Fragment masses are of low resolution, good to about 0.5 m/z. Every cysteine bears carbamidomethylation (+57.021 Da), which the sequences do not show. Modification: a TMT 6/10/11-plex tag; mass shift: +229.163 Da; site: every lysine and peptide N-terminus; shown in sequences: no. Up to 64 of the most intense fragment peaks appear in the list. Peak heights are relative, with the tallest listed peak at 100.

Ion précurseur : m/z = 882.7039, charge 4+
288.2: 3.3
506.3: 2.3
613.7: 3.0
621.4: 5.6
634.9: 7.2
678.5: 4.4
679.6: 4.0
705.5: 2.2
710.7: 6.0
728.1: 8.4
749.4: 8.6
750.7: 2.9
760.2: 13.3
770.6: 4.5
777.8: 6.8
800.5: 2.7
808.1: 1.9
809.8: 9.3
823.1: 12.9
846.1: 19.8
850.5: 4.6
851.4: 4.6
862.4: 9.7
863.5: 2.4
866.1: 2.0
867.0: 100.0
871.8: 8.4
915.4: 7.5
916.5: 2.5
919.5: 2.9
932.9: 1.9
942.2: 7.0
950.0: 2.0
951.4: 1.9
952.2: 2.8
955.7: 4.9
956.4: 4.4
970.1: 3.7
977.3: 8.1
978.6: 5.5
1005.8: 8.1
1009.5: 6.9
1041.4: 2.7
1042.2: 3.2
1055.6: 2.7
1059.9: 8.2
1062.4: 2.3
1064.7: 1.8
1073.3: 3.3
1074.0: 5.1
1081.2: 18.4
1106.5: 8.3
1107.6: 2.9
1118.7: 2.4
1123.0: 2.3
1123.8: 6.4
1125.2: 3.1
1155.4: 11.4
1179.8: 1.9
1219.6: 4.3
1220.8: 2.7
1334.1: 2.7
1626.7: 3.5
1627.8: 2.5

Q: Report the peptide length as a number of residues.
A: Length: 25 residues.

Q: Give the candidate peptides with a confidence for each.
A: {"YLDQIDELYEDFHVVKM(ox)PLCAGEIR": 0.99}

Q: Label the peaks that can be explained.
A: 1081.2 [b23+++], 760.2 [y11++], 823.1 [b16+++], 1155.4 [y17++], 862.4 [b5], 809.8 [y12++], 749.4 [b4], 871.8 [b17+++], 1106.5 [b7], 1005.8 [b14++], 977.3 [b6], 915.4 [y8], 1009.5 [y15++], 621.4 [b3], 1074.0 [y16++], 1219.6 [b8], 1626.7 [b11], 288.2 [y2], 1107.6 [b7 13C], 916.5 [y8 13C], 1627.8 [b11 13C], 863.5 [b5 13C], 1062.4 [y9], 506.3 [b2]

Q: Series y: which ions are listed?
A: y2, y8, y9, y11, y12, y15, y16 and y17.

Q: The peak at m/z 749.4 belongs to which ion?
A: m/z 749.4 is due to b4, that is, the first 4 residues (YLDQ), charge 1+.

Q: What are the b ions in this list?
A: b2, b3, b4, b5, b6, b7, b8, b11, b14, b16, b17 and b23.

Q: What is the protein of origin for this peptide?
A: ATPase GET3 (GET3, Q12154), residues 298 to 322.